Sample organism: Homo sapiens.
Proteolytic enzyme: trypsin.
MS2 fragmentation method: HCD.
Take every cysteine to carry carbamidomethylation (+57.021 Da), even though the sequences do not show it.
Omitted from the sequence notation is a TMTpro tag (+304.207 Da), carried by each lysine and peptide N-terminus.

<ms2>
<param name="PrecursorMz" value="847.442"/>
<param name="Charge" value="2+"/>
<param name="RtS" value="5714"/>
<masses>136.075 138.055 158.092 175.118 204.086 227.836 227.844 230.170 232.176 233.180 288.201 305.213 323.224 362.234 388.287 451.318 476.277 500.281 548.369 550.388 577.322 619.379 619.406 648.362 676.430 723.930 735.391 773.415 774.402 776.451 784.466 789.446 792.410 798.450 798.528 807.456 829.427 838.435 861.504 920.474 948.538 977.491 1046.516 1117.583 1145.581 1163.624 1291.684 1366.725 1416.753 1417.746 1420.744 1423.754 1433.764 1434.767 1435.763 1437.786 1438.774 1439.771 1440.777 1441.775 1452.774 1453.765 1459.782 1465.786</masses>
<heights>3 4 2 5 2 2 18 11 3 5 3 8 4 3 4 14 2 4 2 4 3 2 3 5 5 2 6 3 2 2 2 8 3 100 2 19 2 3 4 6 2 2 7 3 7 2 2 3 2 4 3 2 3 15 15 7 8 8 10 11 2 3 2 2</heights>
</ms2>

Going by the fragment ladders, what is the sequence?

Precursor m/z = 847.442, charge = 2+, neutral mass = 1692.869 Da.

We read the y series from the C-terminus, starting from water plus a proton (19.018):
y1 451.318: +432.300 = K(+304.21)
y2 550.388: +99.070 = V
y(n) 774.402: +224.014 = a gap, not read here
y(n) 1046.516: +272.114 = a gap, not read here
From: last y ion; to: whole peptide (MH+); difference: 647.36 = a gap, not read here

The b ions, taken from the N-terminus, build up from a proton (1.007):
b1 362.234: +361.227 = G with the terminal +304.21
b(n) 476.277: +114.043 = a mass that would fit N, or G + G
b(n) 577.322: +101.045 = T
b(n) 648.362: +71.040 = A
b(n) 735.391: +87.029 = S
b(n) 792.410: +57.019 = G
b(n) 920.474: +128.064 = Q
b(n) 977.491: +57.017 = G
Last b -> MH+ - H2O (whole peptide): 698.38 = a gap, not read here

The complement of y 550.388 lies 167.00 from b 977.491: S(+79.97)

Together the steps give G<gap 114.043>TASGQGS[Phospho]VK, with each open stretch written as its mass.

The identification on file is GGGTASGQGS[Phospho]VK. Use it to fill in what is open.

Gap 114.043 -> GG (114.043)
Calculated mass 1692.869 Da; observed 1692.869 Da.

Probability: 99%
Peak annotations: precursor-H3PO4++ (798.450), y1 (451.318), whole tag (305.213), y7 (1046.516), b11-H3PO4 (1145.581), b8 (920.474), b6 (735.391), b5 (648.362), y4-H3PO4 (676.430), y2 (550.388), y6-H3PO4 (861.504), precursor-H2O++ (838.435), b4 (577.322), y3-H3PO4 (619.406), b1 (362.234), b7 (792.410), b9 (977.491), y7-H3PO4 (948.538), b3 (476.277), y4 (774.402)